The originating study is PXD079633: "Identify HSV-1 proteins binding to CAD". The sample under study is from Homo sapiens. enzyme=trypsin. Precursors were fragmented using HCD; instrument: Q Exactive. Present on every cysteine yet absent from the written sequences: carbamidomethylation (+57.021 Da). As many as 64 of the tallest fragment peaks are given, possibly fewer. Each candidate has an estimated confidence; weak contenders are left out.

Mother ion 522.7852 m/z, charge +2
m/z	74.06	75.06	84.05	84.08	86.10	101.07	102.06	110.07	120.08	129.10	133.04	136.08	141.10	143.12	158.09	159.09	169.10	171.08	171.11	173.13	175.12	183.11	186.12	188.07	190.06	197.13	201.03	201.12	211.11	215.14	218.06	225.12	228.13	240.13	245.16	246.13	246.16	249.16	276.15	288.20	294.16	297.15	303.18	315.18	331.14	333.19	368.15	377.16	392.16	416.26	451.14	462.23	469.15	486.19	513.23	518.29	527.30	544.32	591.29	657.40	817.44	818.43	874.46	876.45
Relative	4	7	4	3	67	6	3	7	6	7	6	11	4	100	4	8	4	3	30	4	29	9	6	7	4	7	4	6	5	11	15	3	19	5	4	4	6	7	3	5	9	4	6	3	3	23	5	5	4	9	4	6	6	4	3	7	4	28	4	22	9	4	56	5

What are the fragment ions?
175.12 y1 +R, 288.20 y2 +L, 416.26 y3 +Q, 544.32 y4 +Q, 657.40 y5 +I, 817.44 y6 +C, 874.46 y7 +G, 171.11 b2 +AV, 228.13 b3 +G, 158.09 y1-NH3, 143.12 a2, 190.06 int(GC-CO), 218.06 int(GC), 331.14 int(GCI), 84.05 imm. Q-NH3, 86.10 imm. L/I, 101.07 imm. Q, 133.04 imm. C(cam)

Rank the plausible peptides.
AVGCIQQLR (very high)

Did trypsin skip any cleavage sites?
It has none.

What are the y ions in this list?
y1, y2, y3, y4, y5, y6 and y7.

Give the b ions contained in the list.
b2 and b3.

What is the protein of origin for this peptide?
Multifunctional protein CAD (CAD, P27708), residues 955 to 963.